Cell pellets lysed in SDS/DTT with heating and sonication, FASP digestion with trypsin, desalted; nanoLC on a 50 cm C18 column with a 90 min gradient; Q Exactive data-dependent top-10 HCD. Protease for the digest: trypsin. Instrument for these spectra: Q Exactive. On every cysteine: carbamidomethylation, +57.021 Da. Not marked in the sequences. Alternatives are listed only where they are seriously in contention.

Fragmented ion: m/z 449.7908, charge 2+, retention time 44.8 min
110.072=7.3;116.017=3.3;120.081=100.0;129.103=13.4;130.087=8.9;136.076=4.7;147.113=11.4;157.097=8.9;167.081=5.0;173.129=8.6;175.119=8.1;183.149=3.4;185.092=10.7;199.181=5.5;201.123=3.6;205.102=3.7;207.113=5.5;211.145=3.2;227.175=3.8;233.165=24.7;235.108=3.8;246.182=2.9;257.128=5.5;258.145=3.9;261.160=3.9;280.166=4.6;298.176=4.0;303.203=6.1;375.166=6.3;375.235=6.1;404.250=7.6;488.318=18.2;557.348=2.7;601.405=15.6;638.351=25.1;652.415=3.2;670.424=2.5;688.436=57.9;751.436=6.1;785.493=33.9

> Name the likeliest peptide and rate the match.
IPSILTVR - 99%

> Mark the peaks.
y1 = 175.119, y3 = 375.235, y4 = 488.318, y5 = 601.405, y6 = 688.436, y7 = 785.493, b2 = 211.145, b3 = 298.176, y6-H2O = 670.424, b3-H2O = 280.166, a2 = 183.149